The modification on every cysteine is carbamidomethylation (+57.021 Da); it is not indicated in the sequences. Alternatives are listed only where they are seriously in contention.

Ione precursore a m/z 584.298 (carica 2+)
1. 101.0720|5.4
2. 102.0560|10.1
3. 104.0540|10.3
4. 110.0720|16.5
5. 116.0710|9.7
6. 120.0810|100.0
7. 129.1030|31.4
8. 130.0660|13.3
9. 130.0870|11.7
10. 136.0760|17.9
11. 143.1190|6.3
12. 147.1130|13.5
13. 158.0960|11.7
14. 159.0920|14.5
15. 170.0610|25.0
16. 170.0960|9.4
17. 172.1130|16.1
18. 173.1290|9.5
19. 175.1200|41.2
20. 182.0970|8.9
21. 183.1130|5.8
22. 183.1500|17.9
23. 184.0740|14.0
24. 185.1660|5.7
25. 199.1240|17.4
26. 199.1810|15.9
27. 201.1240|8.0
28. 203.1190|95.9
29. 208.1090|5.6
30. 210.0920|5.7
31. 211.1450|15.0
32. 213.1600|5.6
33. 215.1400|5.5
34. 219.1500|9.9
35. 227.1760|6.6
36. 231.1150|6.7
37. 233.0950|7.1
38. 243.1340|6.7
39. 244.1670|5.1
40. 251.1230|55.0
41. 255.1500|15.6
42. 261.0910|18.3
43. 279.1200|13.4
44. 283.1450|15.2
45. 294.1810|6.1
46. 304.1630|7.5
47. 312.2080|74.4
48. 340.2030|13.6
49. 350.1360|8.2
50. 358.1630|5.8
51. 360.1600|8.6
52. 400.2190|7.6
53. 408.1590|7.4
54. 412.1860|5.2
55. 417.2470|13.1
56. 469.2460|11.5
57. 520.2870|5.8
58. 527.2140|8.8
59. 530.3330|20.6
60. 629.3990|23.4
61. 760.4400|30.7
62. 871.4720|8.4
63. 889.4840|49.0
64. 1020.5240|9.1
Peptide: FMEMVILER
How sure: very high
Also possible: none found
Calculated monoisotopic mass: 1166.5828 Da; Bonds covered: 8 of 8; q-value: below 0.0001; Taxon: Neurospora crassa; Residues the ladder does not order: none
Fragment annotation:
175.1200	y1 +R
304.1630	y2 +E
417.2470	y3 +L
530.3330	y4 +I
629.3990	y5 +V
760.4400	y6 +M
889.4840	y7 +E
1020.5240	y8 +M
279.1200	b2 +FM
408.1590	b3 +E
400.2190	y3-NH3
871.4720	y7-H2O
251.1230	a2
360.1600	int. EMV
102.0560	E immonium
104.0540	M immonium
120.0810	F immonium

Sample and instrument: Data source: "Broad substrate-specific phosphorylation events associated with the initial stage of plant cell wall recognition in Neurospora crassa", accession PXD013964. Taxon: Neurospora crassa. Sample conditions: strain: FGSC 2489; genotype: wild type; medium: Vogel's salts, pre-grown on 2% sucrose; treatment: cellobiose; dose: 0.5%; time: 2 minute. Enzymatic digestion was performed using trypsin. Mass spectrometer used: Q Exactive.